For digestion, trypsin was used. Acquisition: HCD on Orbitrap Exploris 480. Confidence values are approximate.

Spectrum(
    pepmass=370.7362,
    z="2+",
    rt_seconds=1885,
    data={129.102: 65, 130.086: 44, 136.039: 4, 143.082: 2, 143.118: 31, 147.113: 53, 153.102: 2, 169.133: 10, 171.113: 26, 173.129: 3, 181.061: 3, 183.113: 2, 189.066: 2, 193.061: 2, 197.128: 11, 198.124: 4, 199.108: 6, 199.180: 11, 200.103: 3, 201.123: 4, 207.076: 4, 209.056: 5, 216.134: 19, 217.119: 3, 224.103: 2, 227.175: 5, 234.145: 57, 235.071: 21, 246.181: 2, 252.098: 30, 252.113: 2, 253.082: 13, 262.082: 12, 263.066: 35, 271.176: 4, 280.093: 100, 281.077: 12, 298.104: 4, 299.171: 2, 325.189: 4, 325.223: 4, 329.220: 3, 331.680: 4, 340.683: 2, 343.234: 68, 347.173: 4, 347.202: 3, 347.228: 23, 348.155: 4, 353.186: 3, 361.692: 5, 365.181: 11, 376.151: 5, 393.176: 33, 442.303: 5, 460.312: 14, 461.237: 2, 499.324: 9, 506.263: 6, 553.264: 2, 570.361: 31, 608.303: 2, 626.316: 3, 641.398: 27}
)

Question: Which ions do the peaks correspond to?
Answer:
147.113: y1+
246.181: y2+
343.234: y3+
442.303: y4+
499.324: y5+
570.361: y6+
641.398: y7+
171.113: b2+
299.171: b4+
129.102: y1-H2O+
130.086: y1-NH3+
325.223: y3-H2O+
153.102: b2-H2O+
143.118: a2+
271.176: a4+
200.103: internal AAG
325.189: internal AGVP

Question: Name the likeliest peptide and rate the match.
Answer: VAAGVPVK [0.99]

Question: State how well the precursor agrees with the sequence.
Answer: -1.9 ppm, based on a calculated m/z of 370.7369.

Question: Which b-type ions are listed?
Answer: b2 and b4.

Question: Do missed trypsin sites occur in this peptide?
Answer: No.